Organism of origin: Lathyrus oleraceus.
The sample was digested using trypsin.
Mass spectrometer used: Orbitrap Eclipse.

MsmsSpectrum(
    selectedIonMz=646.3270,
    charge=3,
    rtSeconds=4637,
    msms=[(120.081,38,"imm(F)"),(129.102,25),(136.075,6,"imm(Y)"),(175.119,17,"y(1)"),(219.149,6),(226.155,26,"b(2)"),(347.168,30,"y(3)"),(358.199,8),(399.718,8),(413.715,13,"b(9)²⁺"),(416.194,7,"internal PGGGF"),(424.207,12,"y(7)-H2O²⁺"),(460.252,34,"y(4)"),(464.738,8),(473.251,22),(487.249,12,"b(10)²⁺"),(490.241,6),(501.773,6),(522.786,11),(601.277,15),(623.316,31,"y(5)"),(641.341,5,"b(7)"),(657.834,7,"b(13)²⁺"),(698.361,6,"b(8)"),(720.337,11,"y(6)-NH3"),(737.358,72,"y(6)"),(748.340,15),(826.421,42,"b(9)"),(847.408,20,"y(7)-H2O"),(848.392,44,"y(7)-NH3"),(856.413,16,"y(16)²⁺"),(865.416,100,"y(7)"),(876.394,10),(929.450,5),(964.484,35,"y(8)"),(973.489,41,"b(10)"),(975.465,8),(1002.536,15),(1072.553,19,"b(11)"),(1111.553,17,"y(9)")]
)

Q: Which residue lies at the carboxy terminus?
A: R, that is, arginine.

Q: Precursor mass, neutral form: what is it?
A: With 1.00728 as the proton mass, (m/z − 1.00728) × 3 = 1935.959 Da.

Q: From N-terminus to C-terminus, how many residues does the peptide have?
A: It has 18 residues.

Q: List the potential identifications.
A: PKPGGGFGQFVQNYIGDR
How sure: 99%